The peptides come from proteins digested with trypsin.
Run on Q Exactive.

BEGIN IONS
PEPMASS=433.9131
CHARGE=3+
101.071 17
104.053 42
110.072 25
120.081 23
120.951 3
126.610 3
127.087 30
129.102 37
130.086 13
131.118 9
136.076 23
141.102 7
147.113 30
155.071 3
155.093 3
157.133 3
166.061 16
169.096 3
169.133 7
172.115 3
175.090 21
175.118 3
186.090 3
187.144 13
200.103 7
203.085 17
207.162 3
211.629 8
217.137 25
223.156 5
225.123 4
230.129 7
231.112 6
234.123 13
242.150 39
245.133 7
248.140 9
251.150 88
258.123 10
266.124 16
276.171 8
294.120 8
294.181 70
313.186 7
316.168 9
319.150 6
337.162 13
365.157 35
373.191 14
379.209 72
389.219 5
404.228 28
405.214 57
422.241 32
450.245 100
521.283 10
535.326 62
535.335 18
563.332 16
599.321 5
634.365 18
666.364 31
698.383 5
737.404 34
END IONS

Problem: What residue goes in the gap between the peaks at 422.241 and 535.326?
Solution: That is a gap of 113.085, so it matches leucine or isoleucine (L/I) (residue mass 113.084).

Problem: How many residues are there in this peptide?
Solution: It contains 11 residues.

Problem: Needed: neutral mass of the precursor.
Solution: Result 1298.717 Da; calc: (m/z − 1.00728) × 3.

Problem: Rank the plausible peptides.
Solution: IHQAIAMIQFK
Est. probability: 99%

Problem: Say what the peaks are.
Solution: imm Q 101.071; imm M 104.053; imm H 110.072; imm F 120.081; y1-H2O+ 129.102; y1-NH3+ 130.086; y1+ 147.113; int AM-CO 175.090; int QA 200.103; int AM 203.085; int MI-CO 217.137; a2+ 223.156; int IQ 242.150; int MI 245.133; b2+ 251.150; int HQ 266.124; y2-H2O+ 276.171; y2+ 294.181; int QAI 313.186; int IAM 316.168; int HQA 337.162; int MIQ 373.191; b3+ 379.209; int IQF 389.219; y3-H2O+ 404.228; y3-NH3+ 405.214; y3+ 422.241; b4+ 450.245; y4+ 535.326; a5+ 535.335; b5+ 563.332; b6+ 634.365; y5+ 666.364; y6+ 737.404

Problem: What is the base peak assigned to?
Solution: m/z 450.245 is identified as b4+, representing the first 4 residues (IHQA), charge 1+.

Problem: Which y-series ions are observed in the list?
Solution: y1, y2, y3, y4, y5 and y6.

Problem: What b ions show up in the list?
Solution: b2, b3, b4, b5 and b6.

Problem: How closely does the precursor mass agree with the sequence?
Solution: Compared with the calculated m/z (433.9129), the error amounts to +0.4 ppm.